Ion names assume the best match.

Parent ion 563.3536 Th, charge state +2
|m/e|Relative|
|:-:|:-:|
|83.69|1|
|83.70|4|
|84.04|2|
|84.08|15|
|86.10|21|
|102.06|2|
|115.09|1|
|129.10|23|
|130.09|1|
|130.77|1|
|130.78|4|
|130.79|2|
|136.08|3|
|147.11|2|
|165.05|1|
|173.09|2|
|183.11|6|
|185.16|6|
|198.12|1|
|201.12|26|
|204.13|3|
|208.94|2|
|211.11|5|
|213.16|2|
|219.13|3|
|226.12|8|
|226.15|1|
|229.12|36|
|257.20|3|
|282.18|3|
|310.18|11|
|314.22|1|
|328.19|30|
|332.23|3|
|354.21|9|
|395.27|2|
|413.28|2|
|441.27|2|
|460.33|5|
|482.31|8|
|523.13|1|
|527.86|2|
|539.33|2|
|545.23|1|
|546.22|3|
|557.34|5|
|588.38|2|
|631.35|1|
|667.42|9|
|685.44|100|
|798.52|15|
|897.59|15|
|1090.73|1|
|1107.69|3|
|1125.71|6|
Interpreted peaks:
ion	m/z
imm E-H2O	84.04
imm K-NH3	84.08
imm L/I	86.10
a1	102.06
y1-H2O	129.10
y1-NH3	130.09
y1	147.11
internal VI-CO	185.16
internal PQ-CO	198.12
a2	201.12
y2	204.13
b2-H2O	211.11
internal VI	213.16
internal PQ	226.12
b2	229.12
internal KK	257.20
b3-H2O	310.18
y3-H2O	314.22
b3	328.19
y3	332.23
internal PQK	354.21
a4	413.28
b4	441.27
y4	460.33
internal PQKK	482.31
internal PQKKG	539.33
y5	588.38
y6	685.44
y7	798.52
y8	897.59
Top candidate: EVVIPQKKGK (99%)
Molecular formula: C51H92N14O14
Calculated monoisotopic mass: 1124.6917 Da
Precursor mass error: +0.8 ppm
Intensity explained: 84%
Cleavages seen: 8 of 9
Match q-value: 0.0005
Source protein: Nucleolin (NCL, P19338)
Protein's organism: Homo sapiens
Order taken from the database: E1-V2

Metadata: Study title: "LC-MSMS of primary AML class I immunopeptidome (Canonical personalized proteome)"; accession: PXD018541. Species of origin: Homo sapiens. Experimental condition: material: leukemic blasts; clinical group: acute myeloid leukemia; extract: MHC class I peptides. No enzymatic digestion preceded the measurement of these peptides. These spectra were measured on Q Exactive HF.